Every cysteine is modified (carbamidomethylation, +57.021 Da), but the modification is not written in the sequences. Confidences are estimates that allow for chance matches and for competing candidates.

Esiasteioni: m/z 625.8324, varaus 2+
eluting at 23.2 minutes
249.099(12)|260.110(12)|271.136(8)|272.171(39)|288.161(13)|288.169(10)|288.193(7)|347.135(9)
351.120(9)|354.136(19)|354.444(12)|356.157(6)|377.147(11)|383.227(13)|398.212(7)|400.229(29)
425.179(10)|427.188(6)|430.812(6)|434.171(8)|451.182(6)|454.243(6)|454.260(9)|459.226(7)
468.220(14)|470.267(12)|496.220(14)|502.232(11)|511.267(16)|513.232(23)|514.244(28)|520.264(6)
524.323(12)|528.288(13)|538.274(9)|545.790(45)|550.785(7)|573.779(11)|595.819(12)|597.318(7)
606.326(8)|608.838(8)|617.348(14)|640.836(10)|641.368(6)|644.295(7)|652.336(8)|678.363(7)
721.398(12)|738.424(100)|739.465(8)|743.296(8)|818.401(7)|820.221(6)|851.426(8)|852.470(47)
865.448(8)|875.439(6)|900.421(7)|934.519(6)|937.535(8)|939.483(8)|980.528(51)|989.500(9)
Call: AAQQNPLQQPR (confident, 99%)
Mods: none | Formula: C52H87N19O17 | Theoretical neutral mass: 1249.6527 Da | Intensity explained: 43% | Bond coverage: 7 of 10 | Species: Homo sapiens | Measured neutral mass: 1249.650 Da | Termini: one end was not made by the enzyme | Order not fixed by the main ion series: A1-Q3, P10-R11
Peak labels:
y6 738.424
y8 980.528
y7 852.470
y2 272.171
y3 400.229
b5 513.232
y4-NH3 511.267
internal QQNP 468.220
b5-NH3 496.220
y4 528.288
y6-NH3 721.398
b3 271.136
b8 851.426
y5 641.368

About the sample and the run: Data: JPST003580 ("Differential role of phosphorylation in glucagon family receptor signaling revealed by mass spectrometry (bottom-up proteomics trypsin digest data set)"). Source species: Homo sapiens. Sample details: strain: FreeStyle 293-F; material: cells; treatment: biotinylated GCGR antagonist; dose: 1 µM; time: 10 min. Cleaved with trypsin.